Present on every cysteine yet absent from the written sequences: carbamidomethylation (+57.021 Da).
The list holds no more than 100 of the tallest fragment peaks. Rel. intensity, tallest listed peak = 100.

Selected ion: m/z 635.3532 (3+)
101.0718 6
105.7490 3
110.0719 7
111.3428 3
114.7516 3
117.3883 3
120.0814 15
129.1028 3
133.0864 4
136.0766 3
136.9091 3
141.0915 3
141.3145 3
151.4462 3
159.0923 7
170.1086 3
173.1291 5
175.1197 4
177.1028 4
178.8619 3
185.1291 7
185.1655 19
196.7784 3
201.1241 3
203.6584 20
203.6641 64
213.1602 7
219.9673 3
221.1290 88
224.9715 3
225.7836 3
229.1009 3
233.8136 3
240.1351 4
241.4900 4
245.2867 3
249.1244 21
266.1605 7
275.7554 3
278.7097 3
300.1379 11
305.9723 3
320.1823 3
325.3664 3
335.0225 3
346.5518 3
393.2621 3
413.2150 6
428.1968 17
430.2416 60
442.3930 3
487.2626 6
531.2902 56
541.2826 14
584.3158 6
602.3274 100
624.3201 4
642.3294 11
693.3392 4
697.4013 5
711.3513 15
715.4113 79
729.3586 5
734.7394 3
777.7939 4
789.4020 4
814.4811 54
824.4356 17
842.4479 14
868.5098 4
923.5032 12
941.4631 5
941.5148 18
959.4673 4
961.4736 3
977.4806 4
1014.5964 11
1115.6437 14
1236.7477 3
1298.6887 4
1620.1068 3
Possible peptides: {"TFPMAQLTSIVIATPGTR": "secure, 99%"}
Modified residues: none | Molecular formula: C85H142N22O25S | Error: +7.4 ppm | Bonds covered: 10 of 17 | From protein: PHD finger protein 21A (PHF21A, Q96BD5) | Protein positions: 297-314
Peak assignments:
  101.07 imm(Q)
  120.08 imm(F)
  173.13 int SI-CO
  175.12 y1
  185.13 int IA
  185.17 int IV-CO
  201.12 int SI
  213.16 int IV
  221.13 a2
  229.10 int PM
  249.12 b2
  300.14 int PMA
  413.22 y4-NH3
  428.20 int PMAQ
  430.24 y4
  531.29 y5
  541.28 int PMAQL
  584.32 y6-H2O
  602.33 y6
  642.33 int PMAQLT
  697.40 y7-H2O
  715.41 y7
  789.40 b7
  814.48 y8
  959.47 b9-H2O
  977.48 b9
  1014.60 y10
  1115.64 y11

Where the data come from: This sample is of Homo sapiens origin. Experimental condition: strain: U2OS; material: cells; method: Q Exactive HF; fraction: F6. The proteins had been digested by trypsin. These are HCD spectra.